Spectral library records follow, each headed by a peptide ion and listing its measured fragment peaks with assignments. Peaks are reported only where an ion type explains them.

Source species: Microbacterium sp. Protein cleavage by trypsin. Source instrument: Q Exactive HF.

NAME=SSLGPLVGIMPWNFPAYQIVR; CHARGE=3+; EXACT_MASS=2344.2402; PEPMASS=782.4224
#m/z (Th)  Relative  annotation
169.097  0.113  int. PA
175.119  0.095  y_1
183.150  0.051  int. PL-28
211.144  0.042  int. PL
256.145  0.141  int. PW-28
268.165  0.090  int. LGP
270.146  0.028  b_3-18
274.187  0.078  y_2
284.140  0.189  int. PW
301.128  0.033  int. WN
302.153  0.099  int. GIM
310.210  0.025  int. PLV
345.177  0.029  b_4
367.234  0.040  int. GPLV
398.181  0.233  int. PWN
480.315  0.034  int. PLVGI
545.252  0.082  int. PWNF
573.299  0.027  int. PAYQI
678.394  0.096  y_5
711.404  0.030  b_8
749.418  0.155  y_6
846.485  1.000  y_7
993.548  0.144  y_8
1107.576  0.166  y_9
1293.678  0.029  y_10
1390.725  0.134  y_11
ID confidence: 99%

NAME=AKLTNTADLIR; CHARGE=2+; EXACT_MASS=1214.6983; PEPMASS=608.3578
#m/z (Th)  Relative  annotation
84.081  0.368  immonium K-17
86.097  0.350  immonium L/I
175.119  0.265  y_1
200.140  0.566  b_2
215.140  0.093  int. LT
295.212  0.202  b_3-18
313.224  0.308  b_3
401.286  0.271  y_3
587.353  0.100  y_5
688.399  0.207  y_6
802.445  0.296  y_7
903.487  0.974  y_8
1016.572  1.000  y_9
ID confidence: 99%

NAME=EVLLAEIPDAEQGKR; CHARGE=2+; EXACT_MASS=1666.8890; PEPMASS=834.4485
#m/z (Th)  Relative  annotation
175.119  0.093  y_1
201.123  0.088  a_2
229.119  0.346  b_2
324.192  0.068  b_3-18
342.204  0.257  b_3
655.367  0.086  b_6
688.380  0.216  y_6
900.458  1.000  y_8
1013.538  0.225  y_9
1142.583  0.348  y_10
1195.613  0.087  y_11-18
1213.623  0.323  y_11
1326.701  0.100  y_12
ID confidence: 99%